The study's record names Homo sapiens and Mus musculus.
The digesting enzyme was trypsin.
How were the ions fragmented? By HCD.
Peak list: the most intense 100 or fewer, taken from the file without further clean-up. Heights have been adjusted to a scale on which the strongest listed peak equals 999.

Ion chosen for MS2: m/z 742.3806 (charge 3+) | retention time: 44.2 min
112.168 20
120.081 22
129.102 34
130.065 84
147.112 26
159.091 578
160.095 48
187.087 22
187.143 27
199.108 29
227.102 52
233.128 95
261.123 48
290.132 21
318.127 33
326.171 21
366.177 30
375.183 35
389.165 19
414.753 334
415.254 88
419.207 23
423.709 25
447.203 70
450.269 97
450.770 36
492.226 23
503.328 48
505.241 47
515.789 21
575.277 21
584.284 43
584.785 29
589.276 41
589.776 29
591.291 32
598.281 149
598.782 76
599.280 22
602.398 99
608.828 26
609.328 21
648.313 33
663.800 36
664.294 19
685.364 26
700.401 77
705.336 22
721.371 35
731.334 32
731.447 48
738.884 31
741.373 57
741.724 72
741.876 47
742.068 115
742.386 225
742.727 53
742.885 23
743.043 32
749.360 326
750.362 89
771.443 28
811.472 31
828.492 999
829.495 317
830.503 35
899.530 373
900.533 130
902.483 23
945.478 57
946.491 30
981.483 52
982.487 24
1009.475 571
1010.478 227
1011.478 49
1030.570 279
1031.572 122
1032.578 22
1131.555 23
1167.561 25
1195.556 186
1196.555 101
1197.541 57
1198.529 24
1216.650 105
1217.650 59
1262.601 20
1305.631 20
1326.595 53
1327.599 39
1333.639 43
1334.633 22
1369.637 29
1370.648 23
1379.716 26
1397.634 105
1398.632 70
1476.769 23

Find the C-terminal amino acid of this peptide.
K (lysine).

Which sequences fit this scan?
RSTM(ox)VGTPYWMAPEVVTRK
How sure: confident, 99%
Other possibilities: none in contention

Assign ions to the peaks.
mz,ion
129.102,y1-H2O
147.112,y1
159.091,W immonium
160.095,W immonium iso1
199.108,TP internal
227.102,PE internal
233.128,PY-CO internal
261.123,PY internal
290.132,WM-CO internal
318.127,WM internal
326.171,PEV internal
366.177,b7-H2O++
375.183,b7++
389.165,WMA internal
414.753,y7++
415.254,y7++ iso1
423.709,b8++
447.203,PYW internal
450.269,y8++
450.770,y8++ iso1
492.226,b4
503.328,y4
505.241,b9++
515.789,y9++
589.276,b10-H2O++
589.776,b10-H2O++ iso1
591.291,b5
598.281,b10++
598.782,b10++ iso1
599.280,b10++ iso2
602.398,y5
608.828,y10++
609.328,y10++ iso1
648.313,b6
663.800,b11++
685.364,b7-CH4SO
731.447,y6
738.884,y12++
749.360,b7
750.362,b7 iso1
811.472,y7-NH3
828.492,y7
829.495,y7 iso1
830.503,y7 iso2
899.530,y8
900.533,y8 iso1
945.478,b9-CH4SO
981.483,a9
982.487,a9 iso1
1009.475,b9
1010.478,b9 iso1
1011.478,b9 iso2
1030.570,y9
1031.572,y9 iso1
1032.578,y9 iso2
1131.555,b10-CH4SO
1167.561,a10
1195.556,b10
1196.555,b10 iso1
1216.650,y10
1217.650,y10 iso1
1262.601,b11-CH4SO
1326.595,b11
1327.599,b11 iso1
1333.639,b12-CH4SO
1334.633,b12-CH4SO iso1
1369.637,a12
1370.648,a12 iso1
1379.716,y11
1397.634,b12
1398.632,b12 iso1
1476.769,y12

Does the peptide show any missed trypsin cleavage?
n = 2; after R1 and R18.